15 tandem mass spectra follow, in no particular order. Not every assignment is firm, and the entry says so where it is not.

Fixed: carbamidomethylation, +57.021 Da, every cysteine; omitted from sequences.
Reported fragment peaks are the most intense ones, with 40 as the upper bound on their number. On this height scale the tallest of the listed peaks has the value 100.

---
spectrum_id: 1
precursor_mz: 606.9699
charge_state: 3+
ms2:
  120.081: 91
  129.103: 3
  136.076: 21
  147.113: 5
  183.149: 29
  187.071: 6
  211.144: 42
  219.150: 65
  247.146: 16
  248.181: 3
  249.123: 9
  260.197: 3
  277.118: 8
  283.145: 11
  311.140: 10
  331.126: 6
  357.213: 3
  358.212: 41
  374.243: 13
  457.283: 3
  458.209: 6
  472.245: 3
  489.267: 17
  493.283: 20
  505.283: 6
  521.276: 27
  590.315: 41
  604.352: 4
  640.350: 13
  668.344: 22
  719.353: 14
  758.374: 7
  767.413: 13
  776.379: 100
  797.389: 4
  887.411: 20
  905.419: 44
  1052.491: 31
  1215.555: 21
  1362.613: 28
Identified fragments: 147.113 (y1 +K), 260.197 (y2 +L), 374.243 (y3 +N), 489.267 (y4 +D), 590.315 (y5 +T), 719.353 (y6 +E), 776.379 (y7 +G), 905.419 (y8 +E), 1052.491 (y9 +F), 1215.555 (y10 +Y), 1362.613 (y11 +F), 247.146 (b2 +FV), 457.283 (b4 +PL), 604.352 (b5 +F), 767.413 (b6 +Y), 129.103 (y1-H2O), 357.213 (y3-NH3), 472.245 (y4-NH3), 758.374 (y7-H2O), 887.411 (y8-H2O), 219.150 (a2), 183.149 (int. PL-CO), 187.071 (int. EG), 211.144 (int. PL), 249.123 (int. FE-CO), 277.118 (int. FE), 283.145 (int. FY-CO), 311.140 (int. FY), 331.126 (int. TDN), 358.212 (int. PLF), 458.209 (int. FYF), 521.276 (int. PLFY), 668.344 (int. PLFYF), 797.389 (int. PLFYFE), 120.081 (imm(F)), 136.076 (imm(Y))
Candidate peptides:
  FVPLFYFEGETDNLK: high
Molecular formula: C88H123N17O25; Bonds covered: 12 of 14; Residues the ladder does not order: F1-V2, P3-L4

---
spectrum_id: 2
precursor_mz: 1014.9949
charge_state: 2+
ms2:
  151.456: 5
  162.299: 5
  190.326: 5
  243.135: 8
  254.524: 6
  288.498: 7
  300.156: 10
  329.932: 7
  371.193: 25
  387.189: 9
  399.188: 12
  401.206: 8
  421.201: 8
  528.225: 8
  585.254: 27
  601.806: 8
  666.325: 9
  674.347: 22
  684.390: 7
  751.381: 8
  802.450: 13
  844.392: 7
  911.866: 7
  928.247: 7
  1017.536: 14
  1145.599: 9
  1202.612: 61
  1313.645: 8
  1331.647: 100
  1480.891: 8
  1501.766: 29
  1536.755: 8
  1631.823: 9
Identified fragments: 674.347 (y6), 802.450 (y7 +K), 1017.536 (y9 +SQ), 1145.599 (y11 +GA), 1202.612 (y12 +G), 601.806 (y12²⁺), 1331.647 (y13 +E), 666.325 (y13²⁺), 1501.766 (y15 +GI), 751.381 (y15²⁺), 399.188 (b4), 528.225 (b5 +E), 585.254 (b6 +G), 1313.645 (y13-H2O), 371.193 (a4), 243.135 (int. LE), 300.156 (int. LEG), 387.189 (int. SLEG)
Candidate peptides:
  [Gln->pyro-Glu]-QSSLEGIEGGASQKGEELAR: fairly high
Molecular formula: C83H137N25O34; Bonds covered: 9 of 19; Source protein: Ecotropic viral integration site 5 ortholog isoform X1 (LOC113495583, A0A7E5VPF0); Taxon: Trichoplusia ni; Residues the ladder does not order: Q1-L4, G10-A11, S12-Q13, G15-R20

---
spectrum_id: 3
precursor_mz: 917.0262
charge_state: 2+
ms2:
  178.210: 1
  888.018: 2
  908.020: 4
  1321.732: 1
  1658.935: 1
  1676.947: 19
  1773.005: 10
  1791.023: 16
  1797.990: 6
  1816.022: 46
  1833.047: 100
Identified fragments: 1321.732 (y12), 1676.947 (y15 +LLE), 1658.935 (b15), 908.020 (parent-H2O²⁺), 1833.047 (parent)
Candidate peptides:
  RLLELGPRPEVAQQAR: low

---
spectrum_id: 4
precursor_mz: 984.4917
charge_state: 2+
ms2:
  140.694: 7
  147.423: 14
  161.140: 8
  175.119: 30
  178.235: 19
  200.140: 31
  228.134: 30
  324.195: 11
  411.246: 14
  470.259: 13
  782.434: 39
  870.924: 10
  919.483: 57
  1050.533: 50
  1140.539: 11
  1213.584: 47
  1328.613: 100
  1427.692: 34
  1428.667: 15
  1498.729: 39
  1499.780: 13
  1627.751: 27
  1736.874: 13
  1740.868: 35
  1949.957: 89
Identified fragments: 175.119 (y1 +R), 411.246 (y3 +VH), 782.434 (y7), 919.483 (y8 +H), 1050.533 (y9 +M), 1213.584 (y10 +Y), 1328.613 (y11 +D), 1427.692 (y12 +V), 1498.729 (y13 +A), 1627.751 (y14 +E), 1740.868 (y15 +L), 870.924 (y15²⁺), 228.134 (b2 +QV), 470.259 (b4 +LE), 324.195 (b3-NH3), 200.140 (a2)
Candidate peptides:
  QVLEAVDYMHSQGVVHR: high
Molecular formula: C85H134N26O26S; Bonds covered: 11 of 16; Residues the ladder does not order: Q1-V2, S11-V14, V15-H16

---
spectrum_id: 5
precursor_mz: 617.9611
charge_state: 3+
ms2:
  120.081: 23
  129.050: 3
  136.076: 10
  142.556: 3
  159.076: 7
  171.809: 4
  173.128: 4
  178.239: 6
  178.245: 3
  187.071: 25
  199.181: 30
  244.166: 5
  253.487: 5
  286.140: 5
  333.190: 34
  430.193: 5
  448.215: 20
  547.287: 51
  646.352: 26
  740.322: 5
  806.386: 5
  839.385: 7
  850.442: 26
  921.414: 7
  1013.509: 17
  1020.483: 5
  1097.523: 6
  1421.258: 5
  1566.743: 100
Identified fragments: 333.190 (y3 +GTR), 448.215 (y4 +D), 547.287 (y5 +V), 646.352 (y6 +V), 850.442 (y8 +GF), 1013.509 (y9 +Y), 1566.743 (y15), 187.071 (b2 +GE), 286.140 (b3 +V), 159.076 (a2), 120.081 (imm(F)), 136.076 (imm(Y))
Candidate peptides:
  GEVPPGCAAYGFVVDGTR: fairly high
Molecular formula: C81H122N22O26S; Bonds covered: 8 of 17; Residues the ladder does not order: G1-E2, P4-A9, G11-F12, G16-R18

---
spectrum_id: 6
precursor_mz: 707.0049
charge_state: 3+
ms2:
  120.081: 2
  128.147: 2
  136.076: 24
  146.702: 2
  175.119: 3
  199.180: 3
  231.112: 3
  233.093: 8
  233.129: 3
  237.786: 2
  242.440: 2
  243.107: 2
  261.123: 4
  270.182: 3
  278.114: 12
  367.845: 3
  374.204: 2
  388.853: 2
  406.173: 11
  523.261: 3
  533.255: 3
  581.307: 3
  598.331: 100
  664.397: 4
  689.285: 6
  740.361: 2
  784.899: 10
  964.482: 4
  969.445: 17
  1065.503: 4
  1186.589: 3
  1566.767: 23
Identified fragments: 175.119 (y1 +R), 598.331 (y5), 1065.503 (y9), 533.255 (y9²⁺), 1566.767 (y13), 278.114 (b2 +YN), 406.173 (b3 +Q), 581.307 (y5-NH3), 233.129 (int. PY-CO), 243.107 (int. NQ), 261.123 (int. PY), 120.081 (imm(F)), 136.076 (imm(Y))
Candidate peptides:
  YNQFPYLQTHNDPPQTR: fairly high
Molecular formula: C95H135N27O29; Bonds covered: 6 of 16; Residues the ladder does not order: Y1-N2, P5-Q8, T9-D12, P13-T16

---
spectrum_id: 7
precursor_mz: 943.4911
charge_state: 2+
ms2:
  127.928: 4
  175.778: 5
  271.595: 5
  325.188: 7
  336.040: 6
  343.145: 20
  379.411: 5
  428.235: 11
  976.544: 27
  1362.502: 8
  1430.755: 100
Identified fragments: 976.544 (y8), 1430.755 (y12), 343.145 (b3 +MPN), 325.188 (int. PNL)
Candidate peptides:
  MPNLPDELPLLDYSLR: low

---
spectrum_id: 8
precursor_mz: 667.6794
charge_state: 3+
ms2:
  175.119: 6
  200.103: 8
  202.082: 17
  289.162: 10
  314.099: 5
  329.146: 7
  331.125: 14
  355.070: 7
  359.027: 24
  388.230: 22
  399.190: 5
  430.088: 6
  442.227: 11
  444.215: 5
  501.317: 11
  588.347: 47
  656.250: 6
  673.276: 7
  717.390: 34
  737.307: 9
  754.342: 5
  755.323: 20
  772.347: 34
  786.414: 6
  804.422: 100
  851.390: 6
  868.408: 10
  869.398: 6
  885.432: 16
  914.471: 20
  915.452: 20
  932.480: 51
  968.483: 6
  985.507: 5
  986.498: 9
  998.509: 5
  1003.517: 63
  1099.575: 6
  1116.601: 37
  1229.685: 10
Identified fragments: 175.119 (y1 +R), 289.162 (y2 +N), 388.230 (y3 +V), 501.317 (y4 +I), 588.347 (y5 +S), 717.390 (y6 +E), 804.422 (y7 +S), 932.480 (y8 +Q), 1003.517 (y9 +A), 1116.601 (y10 +L), 1229.685 (y11 +L), 202.082 (b2 +SN), 331.125 (b3 +E), 673.276 (b6 +LDN), 772.347 (b7 +V), 885.432 (b8 +L), 998.509 (b9 +L), 786.414 (y7-H2O), 914.471 (y8-H2O), 915.452 (y8-NH3), 985.507 (y9-H2O), 986.498 (y9-NH3), 1099.575 (y10-NH3), 314.099 (b3-NH3), 656.250 (b6-NH3), 754.342 (b7-H2O), 755.323 (b7-NH3), 868.408 (b8-NH3), 200.103 (int. AQ), 329.146 (int. DNV), 442.227 (int. LDNV)
Candidate peptides:
  SNELDNVLLAQSESIVNR: high
Molecular formula: C83H141N25O32; Bonds covered: 14 of 17; Source protein: Uncharacterized protein LOC113494530 (LOC113494530, A0A7E5VKB5); Taxon: Trichoplusia ni; Residues the ladder does not order: S1-N2, L4-N6

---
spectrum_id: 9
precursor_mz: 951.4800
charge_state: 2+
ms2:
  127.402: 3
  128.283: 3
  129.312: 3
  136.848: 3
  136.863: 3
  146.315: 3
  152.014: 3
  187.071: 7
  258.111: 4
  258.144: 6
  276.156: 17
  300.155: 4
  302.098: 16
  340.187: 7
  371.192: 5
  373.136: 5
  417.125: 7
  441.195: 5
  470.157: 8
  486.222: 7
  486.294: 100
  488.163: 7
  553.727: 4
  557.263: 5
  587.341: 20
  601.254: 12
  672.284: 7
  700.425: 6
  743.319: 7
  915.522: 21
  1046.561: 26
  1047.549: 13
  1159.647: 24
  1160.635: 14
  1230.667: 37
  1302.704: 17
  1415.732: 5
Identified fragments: 276.156 (y2 +EK), 486.294 (y4 +PI), 587.341 (y5 +T), 700.425 (y6 +L), 915.522 (y8 +SQ), 1046.561 (y9 +M), 1159.647 (y10 +L), 1230.667 (y11 +A), 187.071 (b2 +AD), 258.111 (b3 +A), 373.136 (b4 +D), 488.163 (b5 +D), 601.254 (b6 +L), 672.284 (b7 +A), 743.319 (b8 +A), 258.144 (y2-H2O), 470.157 (b5-H2O), 300.155 (int. DLA), 302.098 (int. DAD), 340.187 (int. PIE), 371.192 (int. DLAA), 417.125 (int. DADD)
Candidate peptides:
  ADADDLAALMSQLTPIEK: high
Molecular formula: C81H136N20O30S; Bonds covered: 13 of 17; Source protein: Helicase domino (LOC113504683, A0A7E5WQ72); Taxon: Trichoplusia ni; Residues the ladder does not order: A1-D2, S11-Q12, P15-I16, E17-K18

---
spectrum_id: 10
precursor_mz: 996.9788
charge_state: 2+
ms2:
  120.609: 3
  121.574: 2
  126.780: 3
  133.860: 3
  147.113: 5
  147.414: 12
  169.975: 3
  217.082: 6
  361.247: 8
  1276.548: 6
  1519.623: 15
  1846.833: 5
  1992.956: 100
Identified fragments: 147.113 (y1 +K), 361.247 (y3 +TL), 217.082 (b2 +SE), 1276.548 (b11), 1519.623 (b13 +NE), 1846.833 (b16 +ITL), 1992.956 (parent)
Candidate peptides:
  SESEVEAWRSDNEITLK: fairly high
Molecular formula: C84H133N23O33; Bonds covered: 5 of 16; Source protein: RNA helicase (LOC113500999, A0A7E5WAT2); Taxon: Trichoplusia ni; Residues the ladder does not order: S1-E2, S3-D11, N12-E13, T15-L16

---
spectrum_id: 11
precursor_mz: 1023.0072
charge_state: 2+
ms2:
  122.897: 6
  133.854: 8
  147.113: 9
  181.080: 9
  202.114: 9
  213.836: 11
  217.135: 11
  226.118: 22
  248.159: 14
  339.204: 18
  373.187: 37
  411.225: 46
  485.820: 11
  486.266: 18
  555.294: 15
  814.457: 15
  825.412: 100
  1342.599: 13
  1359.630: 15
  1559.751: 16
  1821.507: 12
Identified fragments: 147.113 (y1 +K), 248.159 (y2 +T), 411.225 (y3 +Y), 825.412 (y7), 1359.630 (y12), 1559.751 (y14 +SL), 373.187 (b3 +FPQ), 486.266 (b4 +L), 814.457 (b7 +SLQ), 1342.599 (y12-NH3), 555.294 (b5-H2O), 217.135 (a2), 226.118 (int. PQ), 339.204 (int. PQL)
Candidate peptides:
  FPQLSLQGAYDPSMVYTK: fairly high
Molecular formula: C94H141N21O28S; Bonds covered: 8 of 17; Source protein: Beta-hexosaminidase (LOC113498601, A0A7E5W1I2); Taxon: Trichoplusia ni; Residues the ladder does not order: F1-Q3, S5-L6, G8-D11, P12-V15

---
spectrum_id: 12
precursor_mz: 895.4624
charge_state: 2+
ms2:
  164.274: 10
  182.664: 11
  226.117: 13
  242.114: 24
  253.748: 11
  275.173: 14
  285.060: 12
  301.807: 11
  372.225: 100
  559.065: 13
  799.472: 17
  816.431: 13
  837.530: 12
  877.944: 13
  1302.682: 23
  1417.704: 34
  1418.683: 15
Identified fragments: 275.173 (y2 +QK), 372.225 (y3 +P), 799.472 (y7), 1302.682 (y12), 1417.704 (y13 +D), 1418.683 (b14), 242.114 (b3-H2O), 226.117 (int. PQ)
Candidate peptides:
  ATSLDSSETVNLSLPQK: fairly high
Molecular formula: C75H128N20O30; Bonds covered: 5 of 16; Source protein: protein-tyrosine-phosphatase (LOC113502708, A0A7E5WJ44); Taxon: Trichoplusia ni; Residues the ladder does not order: A1-L4, S6-V10, N11-L14, Q16-K17

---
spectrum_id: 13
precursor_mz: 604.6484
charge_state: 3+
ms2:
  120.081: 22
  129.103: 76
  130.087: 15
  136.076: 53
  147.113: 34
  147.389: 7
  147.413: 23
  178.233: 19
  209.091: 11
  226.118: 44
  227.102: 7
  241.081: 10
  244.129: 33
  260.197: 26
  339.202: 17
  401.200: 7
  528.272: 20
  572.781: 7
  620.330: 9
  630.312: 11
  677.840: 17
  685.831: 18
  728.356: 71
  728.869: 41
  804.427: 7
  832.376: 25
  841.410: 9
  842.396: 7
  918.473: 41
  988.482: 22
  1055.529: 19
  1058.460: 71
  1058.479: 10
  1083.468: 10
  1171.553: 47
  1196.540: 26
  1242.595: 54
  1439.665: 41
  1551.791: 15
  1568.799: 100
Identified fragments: 147.113 (y1 +K), 260.197 (y2 +L), 804.427 (y7), 918.473 (y8 +N), 1055.529 (y9 +H), 528.272 (y9²⁺), 620.330 (y11²⁺ +AL), 677.840 (y12²⁺ +D), 728.356 (y13²⁺ +T), 1568.799 (y14 +L), 244.129 (b2 +DK), 1439.665 (b13), 129.103 (y1-H2O), 130.087 (y1-NH3), 1551.791 (y14-NH3), 226.118 (b2-H2O), 227.102 (b2-NH3), 339.202 (b3-H2O), 401.200 (int. LTDA)
Candidate peptides:
  DKLTDALHNNMADLLK: high
Molecular formula: C77H130N22O26S; Bonds covered: 10 of 15; Source protein: Tripeptidyl-peptidase 2 (LOC113501996, A0A7E5WG84); Taxon: Trichoplusia ni; Residues the ladder does not order: D1-K2, A6-L7, N10-D13

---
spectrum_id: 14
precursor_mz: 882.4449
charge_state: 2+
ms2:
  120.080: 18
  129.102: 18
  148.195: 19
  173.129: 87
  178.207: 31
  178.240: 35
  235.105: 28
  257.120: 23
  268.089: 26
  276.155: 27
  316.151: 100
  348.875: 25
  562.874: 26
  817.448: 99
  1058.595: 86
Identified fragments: 276.155 (y2 +EK), 817.448 (y7), 1058.595 (y9 +LQ), 316.151 (b3 +SLD), 129.102 (y1-H2O), 173.129 (a2), 120.080 (imm(F))
Candidate peptides:
  SLDFNELQTNNVIEK: fairly high
Molecular formula: C76H122N20O28; Bonds covered: 4 of 14; Source protein: Uncharacterized protein LOC113493225 (LOC113493225, A0A7E5VF43); Taxon: Trichoplusia ni; Residues the ladder does not order: S1-D3, F4-E6, L7-Q8, T9-I13, E14-K15

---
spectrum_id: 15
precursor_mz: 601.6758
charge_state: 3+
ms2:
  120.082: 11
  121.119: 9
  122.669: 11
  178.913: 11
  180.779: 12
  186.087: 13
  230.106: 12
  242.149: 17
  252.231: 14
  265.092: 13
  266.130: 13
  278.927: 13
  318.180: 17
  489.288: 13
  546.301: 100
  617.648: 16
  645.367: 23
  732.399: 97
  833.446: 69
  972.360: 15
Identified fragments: 546.301 (y5), 645.367 (y6 +V), 732.399 (y7 +S), 833.446 (y8 +T), 318.180 (b3 +GFL), 186.087 (int. GQ), 242.149 (int. LQ), 120.082 (imm(F))
Candidate peptides:
  GFLQLLGQLTSVGNVTR: fairly high
Molecular formula: C80H135N23O24; Bonds covered: 5 of 16; Residues the ladder does not order: G1-L3, Q4-L9, G13-R17

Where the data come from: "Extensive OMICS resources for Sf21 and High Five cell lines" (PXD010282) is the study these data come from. Species listed for the study: Spodoptera frugiperda and Trichoplusia ni. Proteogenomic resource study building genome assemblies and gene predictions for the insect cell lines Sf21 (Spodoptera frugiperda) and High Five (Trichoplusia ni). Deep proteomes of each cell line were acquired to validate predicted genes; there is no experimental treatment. Digest: trypsin. Where isotope peaks gave a fragment's charge, it was converted to its singly charged m/z.